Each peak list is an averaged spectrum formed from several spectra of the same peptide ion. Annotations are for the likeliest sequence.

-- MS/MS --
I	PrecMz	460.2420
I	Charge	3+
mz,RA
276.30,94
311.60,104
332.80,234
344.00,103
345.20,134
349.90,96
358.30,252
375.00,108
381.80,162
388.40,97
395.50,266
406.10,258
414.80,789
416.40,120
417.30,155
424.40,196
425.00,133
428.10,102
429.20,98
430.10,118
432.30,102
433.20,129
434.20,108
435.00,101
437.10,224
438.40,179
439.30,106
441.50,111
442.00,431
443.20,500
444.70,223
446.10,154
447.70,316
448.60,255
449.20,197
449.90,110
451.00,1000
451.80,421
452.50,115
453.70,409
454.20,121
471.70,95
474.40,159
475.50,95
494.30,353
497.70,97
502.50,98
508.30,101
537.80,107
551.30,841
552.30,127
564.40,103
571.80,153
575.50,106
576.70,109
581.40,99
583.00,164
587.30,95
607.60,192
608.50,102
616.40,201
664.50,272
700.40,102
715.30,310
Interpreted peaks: {"b2 or y5(2+)": 276.30, "y6(2+)": 332.80, "b6(2+)": 358.30, "b7(2+)": 414.80, "b8(2+)": 443.20, "y4": 494.30, "y5": 551.30, "b5": 616.40, "y6": 664.50, "b6": 715.30}
Possible sequences: {"KFPNEVIGGFDR": "99%"}
Theoretical neutral mass: 1377.7041 Da
Share of listed intensity explained: 30%
Cleavages seen: 4 of 11
Order taken from the database: K1-E5, G9-R12

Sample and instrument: The sample is from Schizosaccharomyces pombe. Fragmentation type: CID. Low-resolution MS/MS; allow 0.5 m/z on fragment masses.